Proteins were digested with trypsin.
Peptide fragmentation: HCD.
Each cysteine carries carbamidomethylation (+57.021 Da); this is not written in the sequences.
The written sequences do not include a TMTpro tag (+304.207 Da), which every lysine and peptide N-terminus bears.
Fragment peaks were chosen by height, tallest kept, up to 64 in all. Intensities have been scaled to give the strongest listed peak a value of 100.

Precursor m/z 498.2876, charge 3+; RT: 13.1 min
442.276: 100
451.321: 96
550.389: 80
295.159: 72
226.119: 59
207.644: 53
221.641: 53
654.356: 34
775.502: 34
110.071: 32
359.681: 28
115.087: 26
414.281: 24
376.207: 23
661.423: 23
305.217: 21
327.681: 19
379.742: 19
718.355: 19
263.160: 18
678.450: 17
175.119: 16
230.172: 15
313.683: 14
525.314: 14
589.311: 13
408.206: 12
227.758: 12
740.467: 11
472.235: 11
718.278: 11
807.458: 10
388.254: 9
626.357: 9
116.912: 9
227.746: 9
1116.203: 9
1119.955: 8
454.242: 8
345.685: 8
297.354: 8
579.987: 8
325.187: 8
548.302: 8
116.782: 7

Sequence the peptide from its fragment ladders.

Precursor m/z = 498.2876, charge = 3+, neutral mass = 1491.841 Da.

Reading from the C-terminal end, the y series starts at water plus a proton (19.018):
y1 451.321: +432.303 = K(+304.21)
y2 550.389: +99.068 = V
y3 678.450: +128.061 = Q
y4 775.502: +97.052 = P
Taking the last y ion from MH+ leaves 717.35 = a gap, not read here

b series | from N-terminus | start H+ (1.007):
b1 442.276: +441.269 = H with the terminal +304.21
b2 589.311: +147.035 = M(+15.99)
b3 718.355: +129.044 = E

Matched peptide: HM[+15.9949]EPQVK. Calculated mass: 1491.836 Da.

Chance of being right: 99%
Assignments:
mz,ion
442.28,b1
451.32,y1
550.39,y2
295.16,b2 2+
226.12,internal-PQ
221.64,b1 2+
654.36,b3-CH4SO
775.50,y4
110.07,Imm-H
359.68,b3 2+
414.28,a1
661.42,y3-NH3
305.22,cleaved tag
379.74,y4-NH3 2+
718.36,b3
678.45,y3
525.31,b2-CH4SO
589.31,b2
408.21,b4 2+
472.24,b5 2+
388.25,y4 2+
325.19,internal-PQV